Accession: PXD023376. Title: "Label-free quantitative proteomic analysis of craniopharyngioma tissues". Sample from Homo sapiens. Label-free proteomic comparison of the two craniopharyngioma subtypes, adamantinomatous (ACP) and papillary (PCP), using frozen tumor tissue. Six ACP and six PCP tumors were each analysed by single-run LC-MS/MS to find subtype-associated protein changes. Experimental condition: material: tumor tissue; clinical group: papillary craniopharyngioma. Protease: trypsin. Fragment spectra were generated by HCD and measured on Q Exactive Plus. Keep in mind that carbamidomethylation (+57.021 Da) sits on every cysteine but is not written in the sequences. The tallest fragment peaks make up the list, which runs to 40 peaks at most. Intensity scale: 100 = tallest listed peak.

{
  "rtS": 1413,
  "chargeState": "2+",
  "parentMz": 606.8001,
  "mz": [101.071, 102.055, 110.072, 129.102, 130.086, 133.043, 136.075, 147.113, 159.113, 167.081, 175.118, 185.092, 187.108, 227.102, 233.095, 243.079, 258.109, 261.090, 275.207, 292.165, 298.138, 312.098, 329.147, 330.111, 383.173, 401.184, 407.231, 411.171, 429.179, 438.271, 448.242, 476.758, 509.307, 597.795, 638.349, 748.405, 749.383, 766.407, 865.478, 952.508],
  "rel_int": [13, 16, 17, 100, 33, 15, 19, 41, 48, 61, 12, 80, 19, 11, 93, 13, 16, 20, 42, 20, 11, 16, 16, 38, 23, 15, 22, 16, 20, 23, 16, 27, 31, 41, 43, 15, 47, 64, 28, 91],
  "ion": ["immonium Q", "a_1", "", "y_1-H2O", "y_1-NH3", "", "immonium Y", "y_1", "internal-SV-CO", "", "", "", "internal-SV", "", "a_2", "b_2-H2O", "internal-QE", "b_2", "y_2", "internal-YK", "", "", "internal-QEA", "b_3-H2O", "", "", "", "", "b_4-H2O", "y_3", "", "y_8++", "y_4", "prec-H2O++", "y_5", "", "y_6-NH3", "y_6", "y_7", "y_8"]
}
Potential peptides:
* EMSVQEAYKK (very strong)
Modifications: none; Elemental formula: C52H85N13O18S; Calculated mass: 1211.5856 Da; Precursor mass error: +0.0 ppm; Share of listed intensity explained: 75%; Cleavages seen: 8 of 9; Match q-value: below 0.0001; Organism: Homo sapiens